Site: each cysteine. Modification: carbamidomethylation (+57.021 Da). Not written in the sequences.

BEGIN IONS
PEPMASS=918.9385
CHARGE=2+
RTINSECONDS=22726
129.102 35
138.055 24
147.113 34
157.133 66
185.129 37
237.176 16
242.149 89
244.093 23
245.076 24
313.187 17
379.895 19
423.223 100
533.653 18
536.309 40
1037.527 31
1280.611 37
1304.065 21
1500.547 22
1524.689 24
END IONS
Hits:
1. ALGADEGGETDWVIFEK [firm]
Modified residues: none
Elemental formula: C82H121N19O29
Calculated monoisotopic mass: 1835.8578 Da
Precursor mass error: +2.6 ppm
Share of listed intensity explained: 82%
Bonds covered: 8 of 16
Observed mass: 1835.862 Da
Annotation: 129.102 y1-H2O; 147.113 y1; 157.133 a2; 185.129 b2; 242.149 b3; 244.093 internal GAD; 245.076 internal DE; 313.187 b4; 423.223 y3; 536.309 y4; 1037.527 y8; 1280.611 y11; 1524.689 y13

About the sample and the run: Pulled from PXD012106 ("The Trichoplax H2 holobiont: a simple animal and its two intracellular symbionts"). The specimen is from Trichoplax sp. H2. Metaproteomics of whole Trichoplax H2 animals hosting two intracellular bacterial symbionts. Pooled samples of 10 or 30 individuals were analysed to characterise symbiont physiology. No experimental contrast between conditions is designed. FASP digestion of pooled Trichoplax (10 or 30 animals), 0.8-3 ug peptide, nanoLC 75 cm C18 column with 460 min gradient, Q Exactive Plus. enzyme=trypsin. Fragmentation mode: HCD.